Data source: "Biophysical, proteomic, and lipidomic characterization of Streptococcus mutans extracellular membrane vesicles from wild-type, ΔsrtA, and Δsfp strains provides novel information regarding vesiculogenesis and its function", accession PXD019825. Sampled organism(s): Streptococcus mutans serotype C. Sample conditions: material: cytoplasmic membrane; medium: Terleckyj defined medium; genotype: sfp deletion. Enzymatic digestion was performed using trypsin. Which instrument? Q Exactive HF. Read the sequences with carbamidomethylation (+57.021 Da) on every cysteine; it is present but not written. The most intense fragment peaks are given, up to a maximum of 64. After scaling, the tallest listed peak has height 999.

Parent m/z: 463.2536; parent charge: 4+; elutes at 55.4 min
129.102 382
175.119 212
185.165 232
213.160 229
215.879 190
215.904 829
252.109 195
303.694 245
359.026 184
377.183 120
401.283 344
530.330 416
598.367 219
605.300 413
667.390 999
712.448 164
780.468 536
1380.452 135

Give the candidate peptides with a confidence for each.
KTM[Oxidation]LDLTNHIHELLR, confident

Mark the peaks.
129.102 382 none
175.119 212 y1
185.165 232 none
213.160 229 none
215.879 190 none
215.904 829 none
252.109 195 int. NH
303.694 245 none
359.026 184 none
377.183 120 b3
401.283 344 y3
530.330 416 y4
598.367 219 none
605.300 413 b5
667.390 999 y5
712.448 164 none
780.468 536 y6
1380.452 135 none

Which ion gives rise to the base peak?
m/z 667.390 represents y5, namely the last 5 residues (HELLR), charge 1+.

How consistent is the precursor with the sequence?
theoretical_mz=463.2543; error=-1.5 ppm.

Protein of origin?
Phosphoenolpyruvate carboxylase (ppc, Q8DV10), residues 145 to 159.

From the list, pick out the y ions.
y1, y3, y4, y5 and y6.